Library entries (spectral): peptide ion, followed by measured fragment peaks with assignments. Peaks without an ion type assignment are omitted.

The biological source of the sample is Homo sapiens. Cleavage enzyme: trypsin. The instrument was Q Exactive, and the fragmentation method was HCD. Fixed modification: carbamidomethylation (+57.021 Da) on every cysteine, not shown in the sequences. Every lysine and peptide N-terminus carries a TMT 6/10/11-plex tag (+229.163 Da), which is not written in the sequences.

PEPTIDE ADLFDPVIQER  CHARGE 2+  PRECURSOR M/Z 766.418
120.081 4 F immonium
158.092 5 y1-NH3+
169.133 4 internal PV-CO
175.119 19 y1+
197.128 6 internal PV
230.170 23 cleaved tag
242.150 3 internal IQ
258.109 3 internal QE
273.212 7 a1+
287.135 3 y2-NH3+
301.207 8 b1+
304.162 2 y2+
310.212 3 internal PVI
415.193 4 y3-NH3+
416.234 34 b2+
432.220 3 y3+
438.270 3 internal PVIQ
501.323 2 a3+
528.278 2 y4-NH3+
529.318 13 b3+
545.305 3 y4+
567.313 2 internal PVIQE
648.391 3 a4+
676.386 8 b4+
723.415 1 y6-H2O+
724.399 6 y6-NH3+
741.425 100 y6+
791.413 61 b5+
856.455 2 y7+
888.465 3 b6+
959.539 3 a7+
987.535 9 b7+
1003.520 3 y8+
1100.617 3 b8+
1116.603 8 y9+
1231.637 3 y10+
Assignment confidence: confident, 99%